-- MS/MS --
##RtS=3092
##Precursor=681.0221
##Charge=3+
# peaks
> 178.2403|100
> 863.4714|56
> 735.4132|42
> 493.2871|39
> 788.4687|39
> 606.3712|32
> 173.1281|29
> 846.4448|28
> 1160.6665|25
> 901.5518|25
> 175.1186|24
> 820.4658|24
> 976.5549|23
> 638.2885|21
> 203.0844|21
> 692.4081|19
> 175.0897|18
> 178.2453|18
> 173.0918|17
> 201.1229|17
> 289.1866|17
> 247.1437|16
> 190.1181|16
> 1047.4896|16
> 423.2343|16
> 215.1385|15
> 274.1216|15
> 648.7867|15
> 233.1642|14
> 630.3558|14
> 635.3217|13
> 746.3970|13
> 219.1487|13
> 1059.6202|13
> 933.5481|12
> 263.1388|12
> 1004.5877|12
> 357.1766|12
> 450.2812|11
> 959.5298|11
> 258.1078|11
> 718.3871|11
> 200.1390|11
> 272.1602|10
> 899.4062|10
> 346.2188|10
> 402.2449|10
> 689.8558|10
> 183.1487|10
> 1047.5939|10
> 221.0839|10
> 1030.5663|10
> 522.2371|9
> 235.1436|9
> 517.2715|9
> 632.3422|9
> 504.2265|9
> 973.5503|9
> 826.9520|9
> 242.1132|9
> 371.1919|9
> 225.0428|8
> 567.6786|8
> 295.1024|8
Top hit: MAATFIGNSTAIQELFK(carb)R [90%]
PTMs: carbamylation on K17
Monoisotopic mass: 2040.0462 Da
Precursor mass error: -0.9 ppm
Matched intensity: 38%
Bonds covered: 12 of 17
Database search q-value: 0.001
Source protein: Tubulin beta-4A chain (TUBB4A, P04350)
Order taken from the database: M1-A2, T4-F5, G7-T10
Peak annotations: y1 +R = 175.1186; y2 +K(carb) = 346.2188; y3 +F = 493.2871; y4 +L = 606.3712; y5 +E = 735.4132; y6 +Q = 863.4714; y7 +I = 976.5549; y8 +A = 1047.5939; b2 +MA = 203.0844; b3 +A = 274.1216; b5 +TF = 522.2371; b6 +I = 635.3217; y5-NH3 = 718.3871; y6-NH3 = 846.4448; y6-H2O^2 = 423.2343; y7-NH3 = 959.5298; y8-NH3 = 1030.5663; b5-H2O = 504.2265; b11-H2O = 1047.4896; a2 = 175.0897; internal IQE = 371.1919

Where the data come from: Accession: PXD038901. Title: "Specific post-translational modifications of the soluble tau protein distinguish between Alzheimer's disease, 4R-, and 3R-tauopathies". organism=Homo sapiens. Conditions of this sample: material: post mortem brain cortex. Proteolysis was carried out with trypsin. MS2 spectra: HCD, acquired on Orbitrap Fusion Lumos.